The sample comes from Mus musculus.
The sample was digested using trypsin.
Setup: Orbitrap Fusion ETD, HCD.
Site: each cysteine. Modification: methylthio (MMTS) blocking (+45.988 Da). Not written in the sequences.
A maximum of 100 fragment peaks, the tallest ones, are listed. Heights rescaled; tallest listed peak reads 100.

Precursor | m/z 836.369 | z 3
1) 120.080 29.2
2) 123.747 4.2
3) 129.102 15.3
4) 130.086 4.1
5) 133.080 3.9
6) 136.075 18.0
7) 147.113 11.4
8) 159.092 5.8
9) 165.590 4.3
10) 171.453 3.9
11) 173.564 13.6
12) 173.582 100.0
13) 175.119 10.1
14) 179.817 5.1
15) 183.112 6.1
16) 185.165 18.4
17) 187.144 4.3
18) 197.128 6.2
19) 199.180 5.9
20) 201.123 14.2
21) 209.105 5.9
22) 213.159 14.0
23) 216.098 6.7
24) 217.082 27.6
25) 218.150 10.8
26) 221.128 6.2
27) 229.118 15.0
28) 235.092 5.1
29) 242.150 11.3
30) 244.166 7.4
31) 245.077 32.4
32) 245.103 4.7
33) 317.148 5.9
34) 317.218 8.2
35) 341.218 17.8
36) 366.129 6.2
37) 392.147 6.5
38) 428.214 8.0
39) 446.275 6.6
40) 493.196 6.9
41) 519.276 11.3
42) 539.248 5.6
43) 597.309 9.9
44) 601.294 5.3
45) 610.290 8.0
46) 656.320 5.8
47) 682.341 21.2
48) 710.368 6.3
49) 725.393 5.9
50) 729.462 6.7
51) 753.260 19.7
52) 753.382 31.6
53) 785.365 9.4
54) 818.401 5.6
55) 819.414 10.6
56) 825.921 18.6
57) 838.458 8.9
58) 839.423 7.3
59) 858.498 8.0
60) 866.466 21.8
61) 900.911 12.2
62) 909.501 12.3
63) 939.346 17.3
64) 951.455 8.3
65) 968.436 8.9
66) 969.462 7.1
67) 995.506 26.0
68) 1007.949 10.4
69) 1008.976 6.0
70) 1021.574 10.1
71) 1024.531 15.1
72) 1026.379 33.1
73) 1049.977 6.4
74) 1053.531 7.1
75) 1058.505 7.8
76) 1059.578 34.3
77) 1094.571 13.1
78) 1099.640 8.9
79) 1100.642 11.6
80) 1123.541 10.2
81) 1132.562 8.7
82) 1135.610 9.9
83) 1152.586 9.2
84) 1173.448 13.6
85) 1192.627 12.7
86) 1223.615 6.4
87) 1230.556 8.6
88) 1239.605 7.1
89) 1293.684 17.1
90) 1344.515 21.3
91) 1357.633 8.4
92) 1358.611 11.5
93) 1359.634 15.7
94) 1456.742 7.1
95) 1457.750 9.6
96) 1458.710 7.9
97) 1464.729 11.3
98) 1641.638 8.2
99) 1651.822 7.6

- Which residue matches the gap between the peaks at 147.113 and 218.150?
  Delta = 71.037; match: alanine (A) (residue mass 71.037).

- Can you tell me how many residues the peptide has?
  Number of residues: 22.

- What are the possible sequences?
  DEFTNTCPSDKEVEIAYSDVAK (99%)

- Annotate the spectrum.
  * 120.080 = immonium F
* 129.102 = y1-H2O+
* 130.086 = y1-NH3+
* 136.075 = immonium Y
* 147.113 = y1+
* 201.123 = y2-NH3+
* 217.082 = a2+
* 218.150 = y2+
* 245.077 = b2+
* 317.148 = TNT internal
* 317.218 = y3+
* 366.129 = YSD internal
* 392.147 = b3+
* 428.214 = PSDK internal
* 493.196 = b4+
* 519.276 = y5+
* 682.341 = y6+
* 753.382 = y7+
* 825.921 = y15++
* 866.466 = y8+
* 995.506 = y9+
* 1007.949 = y18++
* 1049.977 = y19-NH3++
* 1094.571 = y10+
* 1223.615 = y11+
* 1641.638 = b14+

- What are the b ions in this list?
  b2, b3, b4 and b14.

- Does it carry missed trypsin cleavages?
  Total missed: 1 (after K11).

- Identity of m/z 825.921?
  Ion: y15++. m/z: 825.921. Corresponds to the last 15 residues (PSDKEVEIAYSDVAK), charge 2+.